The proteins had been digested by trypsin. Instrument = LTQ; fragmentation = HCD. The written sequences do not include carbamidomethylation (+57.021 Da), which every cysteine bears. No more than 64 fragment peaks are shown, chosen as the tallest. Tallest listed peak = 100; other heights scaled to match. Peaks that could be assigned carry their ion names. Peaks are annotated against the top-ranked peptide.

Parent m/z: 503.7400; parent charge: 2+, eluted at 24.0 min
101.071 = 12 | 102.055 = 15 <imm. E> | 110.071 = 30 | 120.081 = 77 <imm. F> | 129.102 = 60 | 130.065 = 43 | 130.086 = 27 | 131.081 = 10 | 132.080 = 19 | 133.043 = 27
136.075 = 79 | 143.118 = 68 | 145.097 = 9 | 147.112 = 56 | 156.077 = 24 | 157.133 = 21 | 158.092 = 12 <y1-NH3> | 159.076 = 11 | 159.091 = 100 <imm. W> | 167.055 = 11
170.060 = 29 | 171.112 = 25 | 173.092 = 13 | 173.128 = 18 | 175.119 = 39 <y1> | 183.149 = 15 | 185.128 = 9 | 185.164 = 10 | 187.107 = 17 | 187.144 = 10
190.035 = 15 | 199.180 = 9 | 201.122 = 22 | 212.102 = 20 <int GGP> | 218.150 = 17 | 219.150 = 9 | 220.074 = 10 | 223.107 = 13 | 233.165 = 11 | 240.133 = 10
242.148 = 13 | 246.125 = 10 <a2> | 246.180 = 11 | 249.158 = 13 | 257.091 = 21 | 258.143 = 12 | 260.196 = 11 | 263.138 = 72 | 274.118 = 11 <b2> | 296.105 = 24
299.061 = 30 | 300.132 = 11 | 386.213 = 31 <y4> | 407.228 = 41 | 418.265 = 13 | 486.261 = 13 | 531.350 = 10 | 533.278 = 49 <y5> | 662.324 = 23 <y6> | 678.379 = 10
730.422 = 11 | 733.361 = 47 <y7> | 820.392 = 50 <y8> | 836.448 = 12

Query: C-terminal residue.
It is arginine (R).

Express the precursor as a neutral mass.
Computed: 1005.465 Da. Method: (m/z − 1.00728) × 2.

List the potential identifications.
WSAEFGGPR
ID confidence: 99%